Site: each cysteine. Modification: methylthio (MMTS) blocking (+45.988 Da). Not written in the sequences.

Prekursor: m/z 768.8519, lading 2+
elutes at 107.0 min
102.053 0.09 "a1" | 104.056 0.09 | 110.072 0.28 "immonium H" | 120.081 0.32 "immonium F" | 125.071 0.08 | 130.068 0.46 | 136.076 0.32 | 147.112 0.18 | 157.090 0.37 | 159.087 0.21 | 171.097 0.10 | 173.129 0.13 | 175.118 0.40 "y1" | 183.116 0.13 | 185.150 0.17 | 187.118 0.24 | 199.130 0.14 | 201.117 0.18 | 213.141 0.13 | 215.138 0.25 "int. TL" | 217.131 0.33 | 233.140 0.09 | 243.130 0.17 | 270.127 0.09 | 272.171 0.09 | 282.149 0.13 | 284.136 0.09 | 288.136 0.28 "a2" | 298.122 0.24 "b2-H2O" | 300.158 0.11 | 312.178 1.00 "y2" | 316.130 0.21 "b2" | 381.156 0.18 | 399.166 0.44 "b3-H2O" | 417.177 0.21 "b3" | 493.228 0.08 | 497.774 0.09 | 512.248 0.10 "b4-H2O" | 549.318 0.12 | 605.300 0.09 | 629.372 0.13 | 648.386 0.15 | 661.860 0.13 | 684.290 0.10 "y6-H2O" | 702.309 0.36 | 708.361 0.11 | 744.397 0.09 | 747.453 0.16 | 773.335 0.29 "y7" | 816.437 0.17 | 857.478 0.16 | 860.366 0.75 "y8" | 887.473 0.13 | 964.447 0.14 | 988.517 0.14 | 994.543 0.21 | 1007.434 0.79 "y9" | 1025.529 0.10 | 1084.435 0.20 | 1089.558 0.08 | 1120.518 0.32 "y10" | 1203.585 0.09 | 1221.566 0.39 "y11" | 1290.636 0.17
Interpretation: EWTLFSAGMSDHR
Reliability: 99%
Calculated monoisotopic mass: 1535.6827 Da
Precursor mass error: +4.2 ppm
Share of listed intensity explained: 47%
Bonds covered: 7 of 12
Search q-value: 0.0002
Residues whose order the peaks leave open: E1-W2, A7-D11
Likely also present: LVSLQHLDLLNNR, charge 2, m/z 767.94; its peaks: 629.372 -> y5, 744.397 -> y6, 857.478 -> y7, 994.543 -> y8

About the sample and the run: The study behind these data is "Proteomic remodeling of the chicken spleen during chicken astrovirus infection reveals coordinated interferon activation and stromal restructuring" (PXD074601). Organism(s): Gallus gallus. Sample details: strain: specific-pathogen-free White Leghorn; material: spleen; time: 4 days post-infection. The peptides come from proteins digested with trypsin. Tandem mass spectra were obtained on Q Exactive.